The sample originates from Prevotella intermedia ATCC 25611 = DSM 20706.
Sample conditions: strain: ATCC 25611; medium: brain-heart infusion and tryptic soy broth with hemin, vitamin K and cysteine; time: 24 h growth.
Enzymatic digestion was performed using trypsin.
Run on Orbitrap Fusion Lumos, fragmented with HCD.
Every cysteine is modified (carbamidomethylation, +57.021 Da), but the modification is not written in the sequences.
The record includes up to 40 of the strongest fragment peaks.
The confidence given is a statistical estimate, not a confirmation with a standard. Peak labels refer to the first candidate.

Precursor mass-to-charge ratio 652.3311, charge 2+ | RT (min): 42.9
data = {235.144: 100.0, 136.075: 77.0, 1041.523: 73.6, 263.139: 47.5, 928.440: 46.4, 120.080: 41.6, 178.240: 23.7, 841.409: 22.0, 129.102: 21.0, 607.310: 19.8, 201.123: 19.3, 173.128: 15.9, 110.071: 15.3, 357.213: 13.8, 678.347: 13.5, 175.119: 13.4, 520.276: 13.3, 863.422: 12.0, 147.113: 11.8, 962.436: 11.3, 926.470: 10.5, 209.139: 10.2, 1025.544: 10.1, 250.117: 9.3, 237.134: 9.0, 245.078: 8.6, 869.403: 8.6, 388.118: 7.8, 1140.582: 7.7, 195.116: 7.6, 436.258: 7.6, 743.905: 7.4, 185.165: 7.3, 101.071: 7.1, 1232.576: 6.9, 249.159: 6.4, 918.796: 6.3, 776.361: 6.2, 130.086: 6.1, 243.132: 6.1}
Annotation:
147.113: y1
357.213: y3
520.276: y4
607.310: y5
678.347: y6
841.409: y7
928.440: y8
1041.523: y9
263.139: b2
129.102: y1-H2O
130.086: y1-NH3
235.144: a2
173.128: LS-CO internal
201.123: LS internal
136.075: immonium Y
Best match: YVLSYASYIN(-nh3)K
Certainty: likely, 75%
Could also be: nothing close
Precursor neutral mass: 1302.648 Da